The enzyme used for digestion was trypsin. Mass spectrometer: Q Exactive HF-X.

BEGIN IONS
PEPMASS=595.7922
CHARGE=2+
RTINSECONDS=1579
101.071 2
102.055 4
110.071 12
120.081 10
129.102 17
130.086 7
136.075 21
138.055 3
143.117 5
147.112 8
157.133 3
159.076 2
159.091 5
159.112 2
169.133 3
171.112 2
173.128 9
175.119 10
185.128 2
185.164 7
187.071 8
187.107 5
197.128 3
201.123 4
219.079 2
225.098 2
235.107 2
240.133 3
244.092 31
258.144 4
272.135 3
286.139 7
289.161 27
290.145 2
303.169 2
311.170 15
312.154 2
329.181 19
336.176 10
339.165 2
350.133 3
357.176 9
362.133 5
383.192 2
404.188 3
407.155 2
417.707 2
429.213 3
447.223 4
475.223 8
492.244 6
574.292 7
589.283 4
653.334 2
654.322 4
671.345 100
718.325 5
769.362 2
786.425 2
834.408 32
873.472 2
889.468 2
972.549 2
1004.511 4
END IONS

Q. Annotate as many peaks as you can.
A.
- 175.119: y(1) +R
- 289.161: y(2) +N
- 404.188: y(3) +D
- 475.223: y(4) +A
- 574.292: y(5) +V
- 671.345: y(6) +P
- 336.176: y(6)²⁺
- 834.408: y(7) +Y
- 417.707: y(7)²⁺
- 1004.511: y(9) +GL
- 187.071: b(2) +AD
- 244.092: b(3) +G
- 357.176: b(4) +L
- 272.135: y(2)-NH3
- 653.334: y(6)-H2O
- 654.322: y(6)-NH3
- 339.165: b(4)-H2O
- 159.076: a(2)
- 329.181: a(4)
- 143.117: internal GL-CO
- 169.133: internal PV-CO
- 171.112: internal GL
- 197.128: internal PV
- 286.139: internal DGL
- 383.192: internal PVAD
- 136.075: imm. Y

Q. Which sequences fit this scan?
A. ADGLYPVADNR
Conf.: secure, 99%

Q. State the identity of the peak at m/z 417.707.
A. Identity of m/z 417.707: y(7)²⁺ - the last 7 residues (YPVADNR), charge 2+.